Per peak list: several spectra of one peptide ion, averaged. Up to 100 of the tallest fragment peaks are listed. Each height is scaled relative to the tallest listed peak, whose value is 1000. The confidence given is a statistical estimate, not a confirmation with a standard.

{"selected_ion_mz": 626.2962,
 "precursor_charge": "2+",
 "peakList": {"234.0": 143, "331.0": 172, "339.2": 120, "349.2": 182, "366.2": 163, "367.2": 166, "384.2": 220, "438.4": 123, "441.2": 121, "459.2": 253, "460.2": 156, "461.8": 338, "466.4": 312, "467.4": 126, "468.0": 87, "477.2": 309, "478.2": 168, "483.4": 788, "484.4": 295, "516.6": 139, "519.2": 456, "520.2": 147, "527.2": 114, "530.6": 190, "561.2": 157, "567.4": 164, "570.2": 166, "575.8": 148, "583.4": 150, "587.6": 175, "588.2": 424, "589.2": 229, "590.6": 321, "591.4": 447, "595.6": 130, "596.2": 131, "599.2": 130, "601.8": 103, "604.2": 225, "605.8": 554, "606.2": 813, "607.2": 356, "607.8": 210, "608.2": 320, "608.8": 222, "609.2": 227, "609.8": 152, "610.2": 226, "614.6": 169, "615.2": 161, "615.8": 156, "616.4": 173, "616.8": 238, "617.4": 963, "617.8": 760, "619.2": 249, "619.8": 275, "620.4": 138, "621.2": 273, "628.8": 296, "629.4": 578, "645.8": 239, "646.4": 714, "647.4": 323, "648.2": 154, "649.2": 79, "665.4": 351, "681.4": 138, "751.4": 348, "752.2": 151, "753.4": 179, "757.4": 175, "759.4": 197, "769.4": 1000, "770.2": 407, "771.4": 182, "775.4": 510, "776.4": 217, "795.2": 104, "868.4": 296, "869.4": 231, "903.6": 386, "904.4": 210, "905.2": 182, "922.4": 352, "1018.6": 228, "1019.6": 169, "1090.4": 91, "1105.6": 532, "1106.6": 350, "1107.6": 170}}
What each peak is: 234.0 -> y2, 349.2 -> y3, 477.2 -> y4, 606.2 -> y5, 769.4 -> y6, 868.4 -> y7, 384.2 -> b4, 483.4 -> b5, 646.4 -> b6, 775.4 -> b7, 903.6 -> b8, 1018.6 -> b9, 1105.6 -> b10, 459.2 -> y4-H2O, 366.2 -> b4-H2O, 367.2 -> b4-NH3, 757.4 -> b7-H2O, 617.4 -> prec-H2O++, 484.4 -> b5 isotope, 607.2 -> y5 isotope, 647.4 -> b6 isotope, 776.4 -> b7 isotope, 904.4 -> b8 isotope, 1019.6 -> b9 isotope, 1106.6 -> b10 isotope
Best candidate: QVGVVYEQDSQ
Est. probability: 0.99
Calculated monoisotopic mass: 1250.5779 Da
Explained intensity: 40%
Backbone bonds with an ion: 7 of 10

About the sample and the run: Species: Danio rerio. Method used for fragmentation: CID. Fragments were measured at unit resolution, so match them within 0.5 m/z.